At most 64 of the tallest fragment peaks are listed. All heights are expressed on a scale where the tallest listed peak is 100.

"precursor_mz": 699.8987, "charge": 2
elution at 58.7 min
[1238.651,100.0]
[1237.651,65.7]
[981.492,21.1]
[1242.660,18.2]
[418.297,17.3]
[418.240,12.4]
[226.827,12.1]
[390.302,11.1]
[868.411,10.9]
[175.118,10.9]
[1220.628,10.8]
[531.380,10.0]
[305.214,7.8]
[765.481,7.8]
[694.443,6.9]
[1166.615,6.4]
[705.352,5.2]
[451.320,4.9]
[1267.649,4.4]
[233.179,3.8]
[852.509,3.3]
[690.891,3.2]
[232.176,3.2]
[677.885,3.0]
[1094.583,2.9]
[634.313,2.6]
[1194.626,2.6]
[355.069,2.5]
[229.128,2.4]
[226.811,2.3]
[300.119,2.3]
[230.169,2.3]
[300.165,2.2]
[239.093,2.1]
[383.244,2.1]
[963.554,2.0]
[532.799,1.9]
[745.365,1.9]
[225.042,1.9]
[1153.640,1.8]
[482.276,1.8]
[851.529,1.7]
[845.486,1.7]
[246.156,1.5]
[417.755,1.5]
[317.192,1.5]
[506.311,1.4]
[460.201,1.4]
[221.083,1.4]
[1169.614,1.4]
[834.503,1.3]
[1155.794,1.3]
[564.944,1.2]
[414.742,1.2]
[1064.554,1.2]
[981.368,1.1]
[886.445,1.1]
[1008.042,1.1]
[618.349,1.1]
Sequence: (tmtpro)-ILYASETAAR
Chance of being right: 0.99
Competing matches: none found
Molecular formula: C56[13C]7H104N14[15N]2O19 | Calculated monoisotopic mass: 1397.7839 Da | Share of listed intensity explained: 33% | Bond coverage: 9 of 9 | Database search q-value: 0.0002 | Measured neutral mass: 1397.783 Da | Order taken from the database: none
Fragment matches: 175.12 (y1); 246.16 (y2); 317.19 (y3); 418.24 (y4); 634.31 (y6); 705.35 (y7); 868.41 (y8); 981.49 (y9); 418.30 (b1); 531.38 (b2); 694.44 (b3); 765.48 (b4); 852.51 (b5); 1153.64 (b8); 229.13 (y2-NH3); 300.17 (y3-NH3); 834.50 (b5-H2O); 390.30 (a1); 690.89 (prec-H2O++); 305.21 (intact tag)

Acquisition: The enzyme used for digestion was trypsin. Spectra were acquired on Orbitrap Fusion Lumos.